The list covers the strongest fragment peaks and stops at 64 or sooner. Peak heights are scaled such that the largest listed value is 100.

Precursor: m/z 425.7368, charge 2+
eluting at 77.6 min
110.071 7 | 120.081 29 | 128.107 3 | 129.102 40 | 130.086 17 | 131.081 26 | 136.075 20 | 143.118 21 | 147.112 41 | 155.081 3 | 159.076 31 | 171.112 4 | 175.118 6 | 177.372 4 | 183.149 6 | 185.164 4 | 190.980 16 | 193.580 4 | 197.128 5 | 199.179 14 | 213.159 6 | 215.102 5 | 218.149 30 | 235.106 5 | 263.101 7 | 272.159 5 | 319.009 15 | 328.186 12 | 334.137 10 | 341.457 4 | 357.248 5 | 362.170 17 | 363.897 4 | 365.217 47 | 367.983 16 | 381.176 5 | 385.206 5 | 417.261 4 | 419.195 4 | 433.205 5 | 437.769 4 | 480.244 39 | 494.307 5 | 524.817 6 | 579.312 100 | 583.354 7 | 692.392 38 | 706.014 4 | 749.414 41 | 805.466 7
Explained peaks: y1 = 147.112; y2 = 218.149; y3 = 365.217; y4 = 480.244; y5 = 579.312; y6 = 692.392; y7 = 749.414; b2 = 159.076; b3 = 272.159; y1-H2O = 129.102; y1-NH3 = 130.086; a2 = 131.081; GI-CO internal = 143.118; GI internal = 171.112; IV-CO internal = 185.164; IV internal = 213.159; VD internal = 215.102; DF-CO internal = 235.106; DF internal = 263.101; IVD internal = 328.186; DFA internal = 334.137; VDF internal = 362.170; GIVD internal = 385.206; VDFA internal = 433.205; F immonium = 120.081
Peptide matches:
  TGIVDFAK | 99%
Modified residues: none
Formula: C39H63N9O12
Theoretical neutral mass: 849.4596 Da
Precursor error: -0.7 ppm
Residues whose order the peaks leave open: none

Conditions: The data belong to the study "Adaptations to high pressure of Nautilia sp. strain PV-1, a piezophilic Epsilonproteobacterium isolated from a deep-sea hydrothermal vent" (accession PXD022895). Sample species: Nautilia sp. PV-1. The study examines how hydrostatic pressure affects protein expression in a piezophilic, thermophilic, chemolithoautotrophic deep-sea vent bacterium. Cells were grown in a high-pressure continuous culture at high pressure (20 MPa) and low pressure, and in low-pressure batch culture, and compared by label-free spectral-counting proteomics with two biological and two technical replicates. Conditions of this sample: strain: PV-1; material: cells; genome: NZ_CP026530. Digestion: trypsin. Measurements were performed with Q Exactive HF as the instrument.